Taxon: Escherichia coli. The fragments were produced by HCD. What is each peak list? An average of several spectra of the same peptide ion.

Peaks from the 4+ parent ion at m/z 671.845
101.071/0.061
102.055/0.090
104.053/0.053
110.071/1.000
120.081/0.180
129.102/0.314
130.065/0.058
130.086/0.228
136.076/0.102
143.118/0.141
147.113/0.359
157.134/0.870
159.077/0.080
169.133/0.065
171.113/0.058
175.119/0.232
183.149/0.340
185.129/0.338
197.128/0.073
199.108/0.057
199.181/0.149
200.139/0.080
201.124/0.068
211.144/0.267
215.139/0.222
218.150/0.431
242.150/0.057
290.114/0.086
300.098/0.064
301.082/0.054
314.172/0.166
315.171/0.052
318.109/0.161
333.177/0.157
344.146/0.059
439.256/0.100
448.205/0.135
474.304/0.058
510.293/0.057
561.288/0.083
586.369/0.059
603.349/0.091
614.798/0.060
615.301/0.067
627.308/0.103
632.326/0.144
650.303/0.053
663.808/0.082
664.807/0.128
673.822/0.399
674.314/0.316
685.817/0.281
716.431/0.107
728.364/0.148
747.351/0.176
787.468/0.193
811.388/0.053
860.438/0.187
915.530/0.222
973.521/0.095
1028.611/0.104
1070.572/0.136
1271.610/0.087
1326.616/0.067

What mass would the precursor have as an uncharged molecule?
Neutral mass: 2683.351 Da; formula: (m/z − 1.00728) × 4.

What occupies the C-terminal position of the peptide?
K = lysine.

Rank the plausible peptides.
{"AIELLGTM[+15.9949]QGGYNIHPLIDALDDAK": "very strong"}

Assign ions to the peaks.
110.071: imm. H, 157.134: a2, 218.150: y2, 147.113: y1, 183.149: internal PL-CO, 185.129: b2, 129.102: y1-H2O, 211.144: internal PL, 130.086: y1-NH3, 860.438: y8, 747.351: y7, 314.172: b3, 333.177: y3, 632.326: y6, 143.118: internal LG-CO, 1070.572: y10, 448.205: y4, 136.076: imm. Y, 439.256: internal PLID, 102.055: imm. E, 561.288: y5, 159.077: internal GT, 200.139: y2-H2O, 201.124: y2-NH3, 615.301: y6-NH3, 101.071: imm. Q, 344.146: internal LDD, 171.113: internal LG, 510.293: internal PLIDA, 104.053: imm. M, 315.171: y3-H2O

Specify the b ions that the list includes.
b2 and b3.

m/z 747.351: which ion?
That's y7 at m/z 747.351, in other words the last 7 residues (DALDDAK), charge 1+.